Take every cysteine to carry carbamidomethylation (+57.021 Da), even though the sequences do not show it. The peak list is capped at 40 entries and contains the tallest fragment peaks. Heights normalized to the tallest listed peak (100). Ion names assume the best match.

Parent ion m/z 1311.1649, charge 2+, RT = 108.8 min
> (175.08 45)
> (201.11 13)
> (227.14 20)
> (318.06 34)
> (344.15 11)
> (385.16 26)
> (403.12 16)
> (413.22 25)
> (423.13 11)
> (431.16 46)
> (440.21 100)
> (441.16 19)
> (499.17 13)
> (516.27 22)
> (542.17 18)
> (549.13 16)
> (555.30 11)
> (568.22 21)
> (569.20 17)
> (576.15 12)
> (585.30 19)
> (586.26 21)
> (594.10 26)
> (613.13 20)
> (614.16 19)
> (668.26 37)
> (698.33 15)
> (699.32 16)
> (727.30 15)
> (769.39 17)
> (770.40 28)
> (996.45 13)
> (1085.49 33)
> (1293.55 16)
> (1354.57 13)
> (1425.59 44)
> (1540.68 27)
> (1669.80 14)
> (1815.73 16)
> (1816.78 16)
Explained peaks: 440.21 -> y3 | 431.16 -> b4 | 175.08 -> y1 | 1425.59 -> y13 | 668.26 -> y5 | 1540.68 -> y14 | 413.22 -> b4-H2O | 516.27 -> a5 | 441.16 -> y3 13C | 1815.73 -> y16 | 1816.78 -> y16 13C | 403.12 -> a4 | 996.45 -> y8 | 1354.57 -> b12 or y12 | 201.11 -> b2 | 555.30 -> y4 | 423.13 -> y3-NH3
Possible sequences:
1) ISDDLYVFKDASGTINVDIDHKR [very strong]
PTMs: none; Calculated monoisotopic mass: 2620.3133 Da; Cleavages seen: 10 of 22; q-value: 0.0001; Protein match: Protein YgiW (ygiW, P0ADU6); Residues: 71-93; Organism: Escherichia coli; Observed mass: 2620.315 Da

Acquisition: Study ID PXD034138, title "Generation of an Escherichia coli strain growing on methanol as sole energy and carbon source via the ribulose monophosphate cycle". Sample source (organism): Escherichia coli. Conditions of this sample: material: cells. The protease used was trypsin. Analysis was carried out on Orbitrap Fusion Lumos. The fragment scans are low resolution (about ±0.5 m/z).